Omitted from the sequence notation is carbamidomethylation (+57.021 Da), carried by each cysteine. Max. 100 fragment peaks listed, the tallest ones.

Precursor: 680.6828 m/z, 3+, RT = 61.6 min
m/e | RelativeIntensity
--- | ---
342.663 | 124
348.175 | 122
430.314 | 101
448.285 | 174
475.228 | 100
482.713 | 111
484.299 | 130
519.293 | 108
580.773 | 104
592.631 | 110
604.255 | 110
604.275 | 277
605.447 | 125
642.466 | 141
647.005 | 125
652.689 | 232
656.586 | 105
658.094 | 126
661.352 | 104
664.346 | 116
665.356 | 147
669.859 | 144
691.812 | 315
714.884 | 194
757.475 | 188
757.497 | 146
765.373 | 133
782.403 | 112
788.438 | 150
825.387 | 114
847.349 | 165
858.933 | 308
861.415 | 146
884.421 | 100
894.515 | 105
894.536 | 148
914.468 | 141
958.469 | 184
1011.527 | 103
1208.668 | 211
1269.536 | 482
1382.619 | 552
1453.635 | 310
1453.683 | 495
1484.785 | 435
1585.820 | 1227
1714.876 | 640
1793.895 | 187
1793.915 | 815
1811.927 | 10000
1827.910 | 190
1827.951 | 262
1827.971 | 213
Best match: DIPETFEQDAHDVIAVLK (confidence 90%)
Modified residues: none
Share of listed intensity explained: 64%
Backbone bonds with an ion: 8 of 17
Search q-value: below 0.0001
Peak labels: y6 642.466, y7 757.475, y8 894.536, y11 1208.668, y13 1484.785, y14 1585.820, y15 1714.876, y16 1811.927, y16-H2O 1793.915

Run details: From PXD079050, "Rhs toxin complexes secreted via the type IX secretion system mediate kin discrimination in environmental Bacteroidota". The sample analysed here came from Chryseobacterium nematophagum. Experimental condition: material: culture supernatant (secreted proteins); time: overnight culture; extract: TCA precipitation. The protein sample was treated with trypsin for digestion. For these measurements the instrument was timsTOF HT.